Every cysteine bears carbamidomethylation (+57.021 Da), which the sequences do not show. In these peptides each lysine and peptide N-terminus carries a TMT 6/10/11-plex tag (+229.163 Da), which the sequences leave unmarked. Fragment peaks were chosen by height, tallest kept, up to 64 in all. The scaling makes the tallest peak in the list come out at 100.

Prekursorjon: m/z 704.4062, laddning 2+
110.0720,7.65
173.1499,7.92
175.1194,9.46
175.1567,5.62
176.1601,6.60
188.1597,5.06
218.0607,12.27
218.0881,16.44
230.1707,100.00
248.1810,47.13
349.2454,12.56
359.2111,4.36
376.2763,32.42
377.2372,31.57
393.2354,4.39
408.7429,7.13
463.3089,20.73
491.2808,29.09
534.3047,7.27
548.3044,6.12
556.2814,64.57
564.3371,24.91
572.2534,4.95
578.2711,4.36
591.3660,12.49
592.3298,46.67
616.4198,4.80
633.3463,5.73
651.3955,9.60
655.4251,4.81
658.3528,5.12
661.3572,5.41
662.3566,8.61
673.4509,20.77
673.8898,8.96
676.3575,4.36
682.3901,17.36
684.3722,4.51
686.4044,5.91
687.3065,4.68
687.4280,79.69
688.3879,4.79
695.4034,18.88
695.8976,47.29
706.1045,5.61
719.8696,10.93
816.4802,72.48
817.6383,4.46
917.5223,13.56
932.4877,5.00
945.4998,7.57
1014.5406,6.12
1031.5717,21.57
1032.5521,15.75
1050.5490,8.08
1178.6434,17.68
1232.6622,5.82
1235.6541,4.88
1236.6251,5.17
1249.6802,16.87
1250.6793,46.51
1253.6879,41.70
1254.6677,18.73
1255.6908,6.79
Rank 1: FNTPQQSK
Assignment confidence: 99%
Next best: -
Chemical formula: C57[13C]8H104N14[15N]2O18 | Monoisotopic mass: 1406.7924 Da | Precursor mass error: +3.9 ppm | Matched intensity: 44% | Source protein: Obg-like ATPase 1 (Ola1, A0JPJ7) | Order not shown by the fragments: P4-Q5
Ions assigned: 376.2763 = y1, 463.3089 = y2, 591.3660 = y3, 816.4802 = y5, 408.7429 = y5++, 917.5223 = y6, 1031.5717 = y7, 377.2372 = b1, 491.2808 = b2, 592.3298 = b3, 945.4998 = b6, 349.2454 = a1, 564.3371 = a3, 695.4034 = precursor-H2O++, 695.8976 = precursor-NH3++, 230.1707 = tag ion

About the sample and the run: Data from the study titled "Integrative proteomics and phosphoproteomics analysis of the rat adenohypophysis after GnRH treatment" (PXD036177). Sampled organism(s): Rattus norvegicus. Conditions of this sample: material: adenohypophysis; multiplexed conditions: negative control and GnRH (gonadorelin) treated. Digested with trypsin. For these measurements the instrument was Q Exactive HF and fragmentation was done by HCD.